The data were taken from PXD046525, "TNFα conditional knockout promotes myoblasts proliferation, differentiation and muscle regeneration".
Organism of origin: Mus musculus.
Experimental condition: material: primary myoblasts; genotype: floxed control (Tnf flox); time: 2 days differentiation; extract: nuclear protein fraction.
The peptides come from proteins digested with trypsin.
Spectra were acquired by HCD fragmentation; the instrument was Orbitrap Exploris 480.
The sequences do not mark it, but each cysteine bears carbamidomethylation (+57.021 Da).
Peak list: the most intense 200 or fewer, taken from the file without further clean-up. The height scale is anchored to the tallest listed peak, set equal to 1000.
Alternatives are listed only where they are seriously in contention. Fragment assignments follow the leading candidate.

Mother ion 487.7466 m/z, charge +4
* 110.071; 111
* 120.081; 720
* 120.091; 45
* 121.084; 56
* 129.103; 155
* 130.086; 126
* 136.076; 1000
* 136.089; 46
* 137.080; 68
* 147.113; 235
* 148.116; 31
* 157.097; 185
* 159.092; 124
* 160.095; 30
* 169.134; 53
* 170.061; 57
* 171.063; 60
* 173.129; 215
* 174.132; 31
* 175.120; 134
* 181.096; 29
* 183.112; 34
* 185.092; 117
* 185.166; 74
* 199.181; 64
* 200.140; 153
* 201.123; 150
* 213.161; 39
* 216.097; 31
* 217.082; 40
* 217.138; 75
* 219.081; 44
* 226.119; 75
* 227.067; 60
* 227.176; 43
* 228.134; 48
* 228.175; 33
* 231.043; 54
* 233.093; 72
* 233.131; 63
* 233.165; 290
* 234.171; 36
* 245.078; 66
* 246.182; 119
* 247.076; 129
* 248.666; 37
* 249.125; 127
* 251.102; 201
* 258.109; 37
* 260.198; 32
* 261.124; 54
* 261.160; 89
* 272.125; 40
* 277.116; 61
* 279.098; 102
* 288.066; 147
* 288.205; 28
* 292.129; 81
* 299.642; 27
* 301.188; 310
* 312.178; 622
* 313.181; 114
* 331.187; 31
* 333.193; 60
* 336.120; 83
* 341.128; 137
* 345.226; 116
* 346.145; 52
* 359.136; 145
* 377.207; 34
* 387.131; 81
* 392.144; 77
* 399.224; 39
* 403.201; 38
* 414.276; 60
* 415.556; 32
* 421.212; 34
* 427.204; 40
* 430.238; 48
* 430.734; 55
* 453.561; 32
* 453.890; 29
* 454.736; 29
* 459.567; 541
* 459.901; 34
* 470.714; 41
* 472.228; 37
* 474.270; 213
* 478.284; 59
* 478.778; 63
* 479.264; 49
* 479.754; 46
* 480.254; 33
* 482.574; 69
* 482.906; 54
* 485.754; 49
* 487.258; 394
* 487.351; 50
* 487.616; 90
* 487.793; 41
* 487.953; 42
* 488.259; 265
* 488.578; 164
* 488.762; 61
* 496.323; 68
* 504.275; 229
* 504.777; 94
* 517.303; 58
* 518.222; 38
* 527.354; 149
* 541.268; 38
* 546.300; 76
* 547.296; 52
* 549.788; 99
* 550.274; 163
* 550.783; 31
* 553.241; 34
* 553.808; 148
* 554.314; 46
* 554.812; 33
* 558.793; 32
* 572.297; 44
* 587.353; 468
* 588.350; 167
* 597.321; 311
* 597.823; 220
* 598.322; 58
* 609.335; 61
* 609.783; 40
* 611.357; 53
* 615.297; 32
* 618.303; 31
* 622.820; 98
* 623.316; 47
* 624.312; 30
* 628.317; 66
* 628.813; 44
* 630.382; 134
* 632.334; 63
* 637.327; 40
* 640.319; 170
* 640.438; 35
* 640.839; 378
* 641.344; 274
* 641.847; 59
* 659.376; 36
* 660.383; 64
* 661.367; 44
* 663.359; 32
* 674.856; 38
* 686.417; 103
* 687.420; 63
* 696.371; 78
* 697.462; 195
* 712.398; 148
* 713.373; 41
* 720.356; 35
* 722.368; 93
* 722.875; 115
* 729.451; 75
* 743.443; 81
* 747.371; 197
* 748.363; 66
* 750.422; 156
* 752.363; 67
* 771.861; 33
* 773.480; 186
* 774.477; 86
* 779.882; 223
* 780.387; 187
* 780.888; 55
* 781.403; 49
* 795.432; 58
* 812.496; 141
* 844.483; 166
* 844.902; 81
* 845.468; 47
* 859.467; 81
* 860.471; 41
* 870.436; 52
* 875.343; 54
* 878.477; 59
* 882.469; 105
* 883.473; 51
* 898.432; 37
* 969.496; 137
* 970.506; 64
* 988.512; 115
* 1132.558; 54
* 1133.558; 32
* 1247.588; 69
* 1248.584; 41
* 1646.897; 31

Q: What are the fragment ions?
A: 175.120: y1, 312.178: y2, 427.204: y3, 752.363: y6, 454.736: y7(2+), 504.275: y8(2+), 553.808: y9(2+), 597.321: y10(2+), 640.839: y11(2+), 722.368: y12(2+), 779.882: y13(2+), 261.160: b2, 632.334: y11-NH3(2+), 713.373: y12-H2O(2+), 233.165: a2, 392.144: int. FED, 110.071: imm(H), 120.081: imm(F), 136.076: imm(Y), 121.084: imm(F) 13C, 137.080: imm(Y) 13C, 234.171: a2 13C, 313.181: y2 13C, 504.777: y8(2+) 13C, 554.314: y9(2+) 13C, 554.812: y9(2+) 13C2, 597.823: y10(2+) 13C, 598.322: y10(2+) 13C2, 641.344: y11(2+) 13C, 641.847: y11(2+) 13C2, 722.875: y12(2+) 13C, 780.387: y13(2+) 13C, 780.888: y13(2+) 13C2

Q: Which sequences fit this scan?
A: LFEDYSSVVRPVEDHR
Estimated probability: 0.99
Alternatives: none close
Probable second peptide in the scan: YDGIILPGK (2+, m/z 488.28): 147.113: y1, 279.098: b2, 301.188: y3, 336.120: b3, 527.354: y5, 640.438: y6, 697.462: y7